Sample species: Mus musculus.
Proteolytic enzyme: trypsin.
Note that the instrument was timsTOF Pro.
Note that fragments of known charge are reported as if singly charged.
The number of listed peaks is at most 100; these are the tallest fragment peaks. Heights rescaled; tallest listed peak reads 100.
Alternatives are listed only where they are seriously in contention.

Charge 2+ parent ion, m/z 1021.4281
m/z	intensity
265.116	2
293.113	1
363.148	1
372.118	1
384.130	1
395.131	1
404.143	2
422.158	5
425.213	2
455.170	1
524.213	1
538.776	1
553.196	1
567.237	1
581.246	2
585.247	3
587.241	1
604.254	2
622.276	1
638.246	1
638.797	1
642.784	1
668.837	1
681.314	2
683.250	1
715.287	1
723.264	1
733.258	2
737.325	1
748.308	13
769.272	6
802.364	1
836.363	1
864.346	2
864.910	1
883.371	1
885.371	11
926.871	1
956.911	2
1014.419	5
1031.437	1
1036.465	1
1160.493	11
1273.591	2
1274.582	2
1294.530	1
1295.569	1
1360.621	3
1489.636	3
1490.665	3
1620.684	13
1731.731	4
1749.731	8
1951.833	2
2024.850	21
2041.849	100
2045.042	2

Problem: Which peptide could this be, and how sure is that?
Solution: {"EYEMESLFQHYC(+57.02)YSR": "99%"}

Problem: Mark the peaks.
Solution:
2041.849  parent
748.308  y5
1620.684  y12
1160.493  y8
885.371  y6
1749.731  y13
769.272  b6
422.158  b3
1731.731  y13-H2O
585.247  y4
1489.636  y11
1360.621  y10
425.213  y3
1273.591  y9
404.143  b3-H2O
956.911  y14 2+
864.346  b7-H2O
265.116  a2
1294.530  b10
553.196  b4
293.113  b2
567.237  y4-H2O

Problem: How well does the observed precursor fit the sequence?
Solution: The calculated value is m/z 1021.4246, and the resulting error is +3.5 ppm.

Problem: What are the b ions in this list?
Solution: b2, b3, b4, b6 and b10.

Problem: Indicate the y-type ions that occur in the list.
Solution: y3, y4, y5, y6, y8, y9, y10, y11, y12, y13 and y14.